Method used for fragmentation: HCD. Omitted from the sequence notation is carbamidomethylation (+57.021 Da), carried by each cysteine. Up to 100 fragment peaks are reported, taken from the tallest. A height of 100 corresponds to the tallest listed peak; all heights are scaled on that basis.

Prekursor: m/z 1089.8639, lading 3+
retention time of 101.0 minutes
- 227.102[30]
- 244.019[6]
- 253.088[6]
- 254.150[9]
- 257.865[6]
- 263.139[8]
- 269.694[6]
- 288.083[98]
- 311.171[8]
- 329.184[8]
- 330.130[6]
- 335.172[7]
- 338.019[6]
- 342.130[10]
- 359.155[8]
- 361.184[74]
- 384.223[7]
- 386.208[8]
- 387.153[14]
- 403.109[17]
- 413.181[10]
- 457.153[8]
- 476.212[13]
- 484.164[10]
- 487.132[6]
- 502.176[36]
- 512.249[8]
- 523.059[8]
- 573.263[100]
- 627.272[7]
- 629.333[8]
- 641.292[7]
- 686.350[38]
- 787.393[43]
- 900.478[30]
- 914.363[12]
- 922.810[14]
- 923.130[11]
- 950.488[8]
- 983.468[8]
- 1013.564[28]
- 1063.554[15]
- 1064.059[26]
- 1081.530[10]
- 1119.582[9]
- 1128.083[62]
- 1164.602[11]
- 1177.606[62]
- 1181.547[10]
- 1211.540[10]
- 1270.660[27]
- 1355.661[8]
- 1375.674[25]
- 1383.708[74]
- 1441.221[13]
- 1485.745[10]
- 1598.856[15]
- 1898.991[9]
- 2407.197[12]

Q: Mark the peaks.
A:
227.102 int(PE)
288.083 b3
330.130 int(DVD)
342.130 int(DPE)
359.155 a4
361.184 y3
387.153 b4
413.181 int(PEW)
476.212 y4
484.164 b5-18
502.176 b5
512.249 int(PEWV)
573.263 y5
641.292 int(PEWVE)
686.350 y6
787.393 y7
900.478 y8
914.363 b8
1013.564 y9
1063.554 y19(2+)
1064.059 y19(2+) isotope
1119.582 y20-17(2+)
1128.083 y20(2+)
1177.606 y21(2+)
1270.660 y22(2+)
1383.708 y24(2+)
1441.221 y25(2+)
1485.745 y13
1598.856 y14
1898.991 y17

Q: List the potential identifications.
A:
1. DGDVDPEWVENLNSVLDDNKLLTLPN(deam)GER (prob. 0.99)